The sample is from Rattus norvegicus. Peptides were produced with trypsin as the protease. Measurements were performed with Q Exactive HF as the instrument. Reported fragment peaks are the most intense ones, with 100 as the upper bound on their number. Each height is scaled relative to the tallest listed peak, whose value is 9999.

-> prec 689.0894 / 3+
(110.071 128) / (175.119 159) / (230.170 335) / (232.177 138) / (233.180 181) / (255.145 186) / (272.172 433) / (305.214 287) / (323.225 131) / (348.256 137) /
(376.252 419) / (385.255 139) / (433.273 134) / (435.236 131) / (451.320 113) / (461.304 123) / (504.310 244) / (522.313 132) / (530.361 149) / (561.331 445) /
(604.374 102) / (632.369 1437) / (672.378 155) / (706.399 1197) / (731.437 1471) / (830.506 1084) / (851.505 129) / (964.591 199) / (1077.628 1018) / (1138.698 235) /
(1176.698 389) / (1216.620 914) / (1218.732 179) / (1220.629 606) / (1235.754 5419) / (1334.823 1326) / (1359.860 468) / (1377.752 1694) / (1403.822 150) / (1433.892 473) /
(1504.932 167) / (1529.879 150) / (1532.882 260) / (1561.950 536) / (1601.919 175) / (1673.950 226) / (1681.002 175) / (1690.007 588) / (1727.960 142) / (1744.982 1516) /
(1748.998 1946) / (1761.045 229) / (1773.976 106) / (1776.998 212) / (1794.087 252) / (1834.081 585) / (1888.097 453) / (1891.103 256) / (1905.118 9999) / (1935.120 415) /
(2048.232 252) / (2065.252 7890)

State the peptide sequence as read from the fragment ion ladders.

Neutral precursor mass: 2064.246 Da, from m/z 689.0894 at charge 3+.

y series, reading in from the C-terminus, initial value water plus a proton (19.018):
y1 175.119: +156.101 = R
y2 272.172: +97.053 = P
y3 385.255: +113.083 = L/I
y4 522.313: +137.058 = H
y6 706.399: +184.086 = possibly P + S
y7 1138.698: +432.299 = K(+304.21)
y8 1235.754: +97.056 = P
y9 1334.823: +99.069 = V
y10 1433.892: +99.069 = V
y11 1504.932: +71.040 = A
y12 1561.950: +57.018 = G
y? 1690.007: +128.057 = possibly Q, or A + G
What is left from the last y ion to MH+: 375.25 = A with the terminal +304.21

b ions: N-terminus first, starting mass one proton (1.007):
b1 376.252: +375.245 = A with the terminal +304.21
b2 433.273: +57.021 = G
b3 504.310: +71.037 = A
b4 561.331: +57.021 = G
b5 632.369: +71.038 = A
b6 731.437: +99.068 = V
b7 830.506: +99.069 = V
b9 1359.860: +529.354 = possibly K(+304.21) + P
b? 1681.002: +321.142 = a stretch of undetermined residues
b? 1794.087: +113.085 = L/I
Gap between the last b ion and the whole peptide (MH+, less water): 253.16 = possibly P + R

Reading, N- to C-terminus: [TMTpro]-AGAGAVVPK[TMTpro]{184.086}HLPR (unresolved stretches are given as masses). L is written for L/I.

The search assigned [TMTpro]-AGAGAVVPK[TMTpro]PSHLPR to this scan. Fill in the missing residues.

184.086 Da is PS, whose residues add up to 184.085.
Total: 2064.245 Da calculated, 2064.246 Da from the precursor.

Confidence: very high
Annotated peaks: 110.071 [imm(H)] | 175.119 [y1] | 255.145 [y2-NH3] | 272.172 [y2] | 305.214 [whole tag] | 348.256 [a1] | 376.252 [b1] | 385.255 [y3] | 433.273 [b2] | 435.236 [internal PSHL] | 504.310 [b3] | 522.313 [y4] | 561.331 [b4] | 604.374 [a5] | 632.369 [b5] | 706.399 [y6] | 731.437 [b6] | 830.506 [b7] | 851.505 [internal PK[TMTpro]PSH] | 964.591 [internal PK[TMTpro]PSHL] | 1138.698 [y7] | 1218.732 [y8-NH3] | 1235.754 [y8] | 1334.823 [y9] | 1359.860 [b9] | 1433.892 [y10] | 1504.932 [y11] | 1561.950 [y12] | 1681.002 [b12] | 1690.007 [y14] | 1794.087 [b13] | 2065.252 [precursor]